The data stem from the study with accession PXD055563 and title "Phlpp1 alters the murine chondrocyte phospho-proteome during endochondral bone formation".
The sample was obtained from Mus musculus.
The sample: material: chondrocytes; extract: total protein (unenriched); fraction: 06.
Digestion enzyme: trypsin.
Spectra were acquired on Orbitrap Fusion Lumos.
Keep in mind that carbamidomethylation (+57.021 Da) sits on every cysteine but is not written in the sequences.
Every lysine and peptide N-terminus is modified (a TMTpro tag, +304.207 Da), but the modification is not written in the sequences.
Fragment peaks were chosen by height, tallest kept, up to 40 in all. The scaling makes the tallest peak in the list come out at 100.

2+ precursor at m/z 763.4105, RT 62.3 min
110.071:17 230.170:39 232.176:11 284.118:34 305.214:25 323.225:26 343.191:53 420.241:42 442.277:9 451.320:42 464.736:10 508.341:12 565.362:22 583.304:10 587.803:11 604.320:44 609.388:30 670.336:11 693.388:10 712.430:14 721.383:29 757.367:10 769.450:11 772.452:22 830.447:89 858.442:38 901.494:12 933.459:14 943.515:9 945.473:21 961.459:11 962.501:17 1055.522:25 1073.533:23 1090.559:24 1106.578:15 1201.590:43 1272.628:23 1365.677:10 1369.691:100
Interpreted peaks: 451.32 -> y1 | 508.34 -> y2 | 565.36 -> y3 | 712.43 -> y4 | 769.45 -> y5 | 943.52 -> y7 | 1106.58 -> y8 | 420.24 -> b1 | 583.30 -> b2 | 670.34 -> b3 | 757.37 -> b4 | 961.46 -> b6 | 933.46 -> a6 | 305.21 -> cleaved tag
Matches: {"DYSSGFGGK": "confident"}
Precursor mass error: -0.3 ppm
Share of listed intensity explained: 24%
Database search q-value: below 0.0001
Residues the ladder does not order: none